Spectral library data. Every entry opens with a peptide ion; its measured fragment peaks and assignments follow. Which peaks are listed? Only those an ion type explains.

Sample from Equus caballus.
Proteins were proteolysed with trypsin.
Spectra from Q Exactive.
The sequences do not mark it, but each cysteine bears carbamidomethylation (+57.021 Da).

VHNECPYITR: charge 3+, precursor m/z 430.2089
133.043	335 imm C(cam)
136.076	247 imm Y
158.093	230 y_1-NH3
175.119	927 y_1
209.139	97 a_2
237.135	848 b_2
259.140	277 y_2-NH3
276.167	503 y_2
333.168	69 b_3-H2O
351.178	363 b_3
363.141	70 internal-HNE-H2O
372.225	70 y_3-NH3
381.151	86 internal-HNE
386.112	89 internal-NEC-H2O
389.251	999 y_3
404.123	124 internal-NEC
480.220	348 b_4
549.241	144 b_9-NH3++
552.315	598 y_4
612.256	81 a_5
640.250	269 b_5
649.367	575 y_5
Est. probability: 0.99

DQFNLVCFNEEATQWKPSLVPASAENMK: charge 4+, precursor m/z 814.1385
133.043	78 imm C(cam)
141.102	254 internal-PA-CO
147.113	84 y_1
159.092	169 imm W
167.082	124 internal-PS-H2O
169.097	238 internal-PA
185.093	71 internal-PS
185.165	80 internal-LV-CO
200.140	72 internal-NL-CO
201.124	64 internal-SL
213.160	67 internal-LV
226.083	87 b_2-H2O
227.067	94 b_2-NH3
228.135	79 internal-NL
230.114	65 internal-TQ
244.093	684 b_2
256.129	106 internal-PAS
262.119	208 internal-FN
278.153	106 y_2
280.112	100 internal-CF-CO
280.166	76 internal-PSL-H2O
298.177	173 internal-PSL
308.106	88 internal-CF
315.183	108 internal-WK
375.170	72 y_3-NH3
375.203	120 internal-FNL
391.161	136 b_3
392.197	147 y_3
397.246	109 internal-PSLV
422.149	65 internal-CFN
426.272	70 internal-KPSL
456.209	87 internal-PASAE
488.179	81 b_4-NH3
505.205	117 b_4
521.240	96 y_4
570.253	64 internal-PASAEN
592.278	126 y_5
601.264	79 b_5-NH3
618.289	312 b_5
679.308	415 y_6
717.357	84 b_6
750.346	302 y_7
847.399	999 y_8
1243.634	143 y_12
Est. probability: 0.99